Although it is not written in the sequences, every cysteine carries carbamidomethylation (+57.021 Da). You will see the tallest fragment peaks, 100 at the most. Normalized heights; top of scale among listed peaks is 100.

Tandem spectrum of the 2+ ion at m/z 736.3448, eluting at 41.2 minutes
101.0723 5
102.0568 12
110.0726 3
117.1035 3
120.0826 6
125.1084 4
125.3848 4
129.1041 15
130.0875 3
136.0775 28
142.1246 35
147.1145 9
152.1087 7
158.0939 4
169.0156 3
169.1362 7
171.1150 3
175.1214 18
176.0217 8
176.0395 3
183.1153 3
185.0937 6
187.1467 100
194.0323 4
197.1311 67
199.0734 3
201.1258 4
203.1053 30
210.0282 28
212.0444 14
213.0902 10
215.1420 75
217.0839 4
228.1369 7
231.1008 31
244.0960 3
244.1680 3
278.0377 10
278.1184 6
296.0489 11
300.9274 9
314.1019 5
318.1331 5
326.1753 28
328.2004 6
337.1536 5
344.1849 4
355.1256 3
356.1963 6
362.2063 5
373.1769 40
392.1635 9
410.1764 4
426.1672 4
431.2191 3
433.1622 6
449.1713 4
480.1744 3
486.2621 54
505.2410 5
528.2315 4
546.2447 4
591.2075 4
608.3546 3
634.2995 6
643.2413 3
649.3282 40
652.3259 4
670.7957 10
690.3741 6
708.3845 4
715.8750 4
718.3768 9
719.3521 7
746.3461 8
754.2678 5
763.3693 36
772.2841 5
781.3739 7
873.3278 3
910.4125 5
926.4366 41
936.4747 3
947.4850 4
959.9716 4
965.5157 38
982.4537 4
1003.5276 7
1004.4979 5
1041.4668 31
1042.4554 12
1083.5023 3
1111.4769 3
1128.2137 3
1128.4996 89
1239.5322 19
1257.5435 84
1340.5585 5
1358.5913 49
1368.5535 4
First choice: ITESDYNYIN[-17.0265]EK (confidence 0.75); something unlisted (confidence 0.25)
Neutral mass: 1470.675 Da
Fragment annotation: 147.1145 [y(1)], 373.1769 [y(3)], 486.2621 [y(4)], 649.3282 [y(5)], 763.3693 [y(6)], 926.4366 [y(7)], 1041.4668 [y(8)], 1128.4996 [y(9)], 1257.5435 [y(10)], 1358.5913 [y(11)], 215.1420 [b(2)], 344.1849 [b(3)], 431.2191 [b(4)], 546.2447 [b(5)], 129.1041 [y(1)-H2O], 130.0875 [y(1)-NH3], 746.3461 [y(6)-NH3], 1111.4769 [y(9)-NH3], 1239.5322 [y(10)-H2O], 670.7957 [y(11)-H2O^2], 197.1311 [b(2)-H2O], 326.1753 [b(3)-H2O], 528.2315 [b(5)-H2O], 187.1467 [a(2)], 199.0734 [int ES-H2O], 203.1053 [int TE-CO], 213.0902 [int TE-H2O], 217.0839 [int ES], 231.1008 [int TE], 278.1184 [int YN], 318.1331 [int TES], 433.1622 [int TESD], 102.0568 [imm(E)], 136.0775 [imm(Y)]

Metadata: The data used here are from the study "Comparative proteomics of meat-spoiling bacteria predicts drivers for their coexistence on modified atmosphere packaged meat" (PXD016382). The sample: material: bacterial cells; medium: meat simulation medium; time: exponential growth phase. Digestion: trypsin. Mass spectrometer: Q Exactive HF-X. Fragmentation method: HCD.